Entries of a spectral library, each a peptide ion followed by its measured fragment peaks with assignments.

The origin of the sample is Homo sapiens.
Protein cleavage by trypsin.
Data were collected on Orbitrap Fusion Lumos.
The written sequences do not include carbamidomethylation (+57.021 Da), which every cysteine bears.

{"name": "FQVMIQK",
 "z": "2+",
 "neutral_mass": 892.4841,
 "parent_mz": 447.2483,
 "peak_mz": [101.070, 102.054, 104.052, 110.071, 120.080, 129.101, 130.049, 130.085, 133.060, 136.075, 147.112, 155.117, 158.092, 165.101, 175.118, 187.143, 199.070, 199.180, 201.122, 203.120, 215.113, 215.138, 216.097, 217.080, 231.115, 232.139, 240.133, 241.080, 242.080, 242.149, 257.160, 258.143, 259.106, 272.134, 275.170, 276.133, 278.112, 300.137, 316.113, 322.184, 345.223, 361.026, 369.186, 375.201, 388.255, 412.192, 413.176, 429.219, 430.204, 458.307, 480.255, 481.201, 519.294, 566.290, 579.322, 618.362, 636.344, 650.375, 679.374, 729.395, 746.420, 761.421, 779.434, 883.343],
 "height": [9, 9, 5, 14, 100, 28, 6, 10, 11, 13, 21, 12, 14, 34, 34, 29, 7, 9, 7, 27, 12, 9, 7, 11, 20, 15, 8, 9, 7, 11, 11, 18, 10, 5, 19, 28, 6, 10, 16, 9, 20, 10, 8, 7, 11, 19, 6, 69, 43, 10, 37, 6, 15, 8, 9, 36, 24, 13, 14, 16, 6, 6, 15, 7],
 "annotation": ["imm(Q)", "", "imm(M)", "", "imm(F)", "y1-18", "", "y1-17", "", "", "y1", "", "", "", "", "", "", "", "", "", "", "", "", "", "", "", "", "", "", "", "y2-18", "y2-17", "b2-17", "", "y2", "b2", "", "", "", "", "", "", "", "b3", "y3", "", "", "", "", "", "", "", "y4", "", "", "y5", "", "", "", "y6-17", "y6", "", "", ""]}
Certainty: secure, 99%

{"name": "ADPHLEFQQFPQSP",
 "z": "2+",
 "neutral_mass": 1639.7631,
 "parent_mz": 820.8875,
 "peak_mz": [147.112, 185.092, 198.123, 203.102, 213.086, 216.098, 223.155, 226.118, 235.118, 244.166, 251.150, 285.156, 294.180, 295.140, 296.124, 313.150, 343.143, 346.223, 348.200, 364.234, 393.185, 410.203, 411.190, 421.182, 428.214, 442.153, 477.246, 478.240, 494.294, 533.751, 534.265, 609.326, 624.312, 663.309, 706.373, 752.375, 769.399, 793.435, 810.378, 852.426, 863.405, 880.430, 930.464, 935.447, 938.439, 943.517, 955.457, 984.397, 999.490, 1008.511, 1027.498, 1032.465, 1049.483, 1066.493, 1168.541, 1180.534, 1185.559, 1213.565, 1234.555, 1252.602, 1259.565, 1261.560, 1277.581, 1390.664],
 "height": [8, 11, 10, 31, 6, 10, 49, 68, 20, 7, 92, 7, 10, 9, 10, 74, 8, 100, 6, 43, 6, 7, 10, 9, 36, 6, 15, 7, 6, 8, 17, 8, 9, 14, 8, 15, 6, 19, 13, 6, 6, 24, 8, 28, 17, 7, 7, 6, 7, 18, 31, 6, 17, 32, 8, 8, 7, 33, 5, 6, 5, 5, 78, 18],
 "annotation": ["", "y2-18", "", "y2", "", "", "", "", "", "", "", "", "", "", "", "y3-18", "", "", "PHL internal", "", "a4", "y4-18", "y4-17", "b4", "y4", "", "PHLE internal", "", "", "b9(2+)", "b5", "", "PHLEF internal", "b6", "", "PHLEFQ internal", "", "", "b7", "", "", "", "", "", "b8", "", "", "", "", "", "", "", "", "b9", "", "", "", "b10", "", "", "", "", "", ""]}
Certainty: secure, 99%

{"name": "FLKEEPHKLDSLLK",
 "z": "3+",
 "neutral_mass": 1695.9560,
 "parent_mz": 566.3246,
 "peak_mz": [143.117, 147.112, 157.096, 171.112, 173.127, 175.119, 193.098, 201.123, 205.100, 223.107, 225.098, 233.164, 251.101, 260.197, 261.159, 262.151, 267.149, 274.187, 290.113, 300.658, 332.192, 425.215, 453.185, 460.310, 479.607, 481.252, 503.258, 517.305, 524.286, 525.819, 548.296, 549.265, 550.776, 594.293, 600.310, 645.858, 647.341, 654.861, 678.351, 687.349, 688.425, 694.353, 694.855, 701.361, 702.356, 710.393, 716.420, 717.403, 718.909, 775.448, 775.938, 788.429, 816.518, 835.370, 836.376, 864.421, 866.415, 875.467, 898.506, 912.442, 962.503, 963.486, 1050.633, 1177.614],
 "height": [14, 55, 13, 17, 19, 28, 16, 15, 18, 27, 21, 83, 16, 26, 19, 13, 17, 100, 20, 23, 20, 19, 22, 18, 14, 14, 16, 22, 26, 35, 14, 13, 20, 14, 76, 22, 14, 33, 13, 17, 23, 14, 29, 54, 18, 14, 14, 28, 97, 19, 15, 15, 21, 33, 36, 91, 16, 21, 21, 15, 30, 38, 15, 16],
 "annotation": ["", "y1", "", "", "", "", "", "", "", "", "", "a2", "", "y2", "b2", "", "", "", "", "", "", "", "", "y4", "y12(3+)", "", "", "y9-17(2+)", "", "y9(2+)", "", "", "", "", "", "y11-18(2+)", "b5", "y11(2+)", "", "", "y6", "", "", "", "", "b12-18(2+)", "", "", "y12(2+)", "y13(2+)", "b13(2+)", "", "y7", "", "", "b7-17", "", "", "", "", "", "", "y9", ""]}
Certainty: secure, 99%